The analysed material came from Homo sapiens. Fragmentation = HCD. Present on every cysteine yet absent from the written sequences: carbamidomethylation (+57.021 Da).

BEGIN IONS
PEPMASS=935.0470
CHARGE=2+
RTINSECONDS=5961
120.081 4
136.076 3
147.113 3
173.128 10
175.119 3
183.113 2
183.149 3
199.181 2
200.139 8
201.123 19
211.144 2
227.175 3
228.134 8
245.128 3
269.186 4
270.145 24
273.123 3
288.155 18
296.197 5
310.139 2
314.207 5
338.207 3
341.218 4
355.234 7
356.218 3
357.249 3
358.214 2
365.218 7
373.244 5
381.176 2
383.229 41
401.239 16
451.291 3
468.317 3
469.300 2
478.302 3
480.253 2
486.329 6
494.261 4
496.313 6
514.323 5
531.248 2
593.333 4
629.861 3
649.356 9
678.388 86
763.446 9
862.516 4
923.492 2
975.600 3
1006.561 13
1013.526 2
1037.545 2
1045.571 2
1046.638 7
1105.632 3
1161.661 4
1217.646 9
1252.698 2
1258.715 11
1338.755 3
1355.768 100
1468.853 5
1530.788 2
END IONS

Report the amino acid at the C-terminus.
R, arginine.

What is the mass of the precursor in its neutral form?
1868.079 Da, where the mass equals 2 times (m/z − 1.00728).

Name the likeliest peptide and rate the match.
SLSLLPPDALVGLITFGR
Confidence: 99%

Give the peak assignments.
y13 (1355.768); y13++ (678.388); b4-H2O (383.229); b3-H2O (270.145); b2 (201.123); b3 (288.155); b4 (401.239); y12 (1258.715); a2 (173.128); y7 (763.446); y10 (1046.638); a5 (486.329); b5-H2O (496.313); int LSL-H2O (296.197); int LSL (314.207); b5 (514.323); a4 (373.244); y14 (1468.853); y8 (862.516); y11 (1161.661); Imm-F (120.081); int PPDALV (593.333); int ALVG (341.218); int PPDAL (494.261); y12++ (629.861); y1 (175.119); int LL (227.175); y9 (975.600); int LP-CO (183.149); y4 (480.253); b2-H2O (183.113); int LP (211.144); int LL-CO (199.181); int PPDA (381.176); int PPD (310.139)

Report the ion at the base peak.
mz=1355.768; ion=y13; description=the last 13 residues (PPDALVGLITFGR), charge 1+

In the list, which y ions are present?
y1, y4, y7, y8, y9, y10, y11, y12, y13 and y14.